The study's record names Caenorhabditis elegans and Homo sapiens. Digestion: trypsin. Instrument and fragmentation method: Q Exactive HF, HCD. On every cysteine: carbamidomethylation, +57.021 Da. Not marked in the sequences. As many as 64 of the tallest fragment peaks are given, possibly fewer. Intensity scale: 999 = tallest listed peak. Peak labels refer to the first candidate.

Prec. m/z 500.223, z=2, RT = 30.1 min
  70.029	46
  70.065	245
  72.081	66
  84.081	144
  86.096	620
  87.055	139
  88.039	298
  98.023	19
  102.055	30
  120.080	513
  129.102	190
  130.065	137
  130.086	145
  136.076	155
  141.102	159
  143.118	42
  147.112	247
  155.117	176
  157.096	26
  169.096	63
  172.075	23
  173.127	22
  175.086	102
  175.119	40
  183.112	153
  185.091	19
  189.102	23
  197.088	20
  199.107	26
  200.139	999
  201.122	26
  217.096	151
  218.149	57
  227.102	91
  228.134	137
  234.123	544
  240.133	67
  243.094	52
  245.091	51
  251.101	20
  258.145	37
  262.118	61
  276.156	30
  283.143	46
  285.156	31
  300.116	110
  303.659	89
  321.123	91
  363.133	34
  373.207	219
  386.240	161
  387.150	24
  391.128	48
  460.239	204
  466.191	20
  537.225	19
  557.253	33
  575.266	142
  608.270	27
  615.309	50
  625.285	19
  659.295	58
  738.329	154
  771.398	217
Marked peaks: 147.112 (y1 +K), 276.156 (y2 +E), 373.207 (y3 +P), 460.239 (y4 +S), 575.266 (y5 +D), 738.329 (y6 +Y), 262.118 (b2 +NF), 129.102 (y1-H2O), 130.086 (y1-NH3), 258.145 (y2-H2O), 557.253 (y5-H2O), 245.091 (b2-NH3), 87.055 (a1), 234.123 (a2), 300.116 (int(DSP)), 70.065 (P immonium), 84.081 (K-NH3 immonium), 88.039 (D immonium), 102.055 (E immonium), 120.080 (F immonium), 136.076 (Y immonium)
Best match: NFYDSPEK
Confidence: 99%
Mods: none
Calculated monoisotopic mass: 998.4345 Da
Share of listed intensity explained: 46%
Organism: Homo sapiens
Residues the ladder does not order: N1-F2
Likely also present: NIGVDNPAAK (2+), giving 218.149 (y2), 228.134 (b2), 285.156 (b3), 386.240 (y4), 615.309 (y6), 771.398 (y8)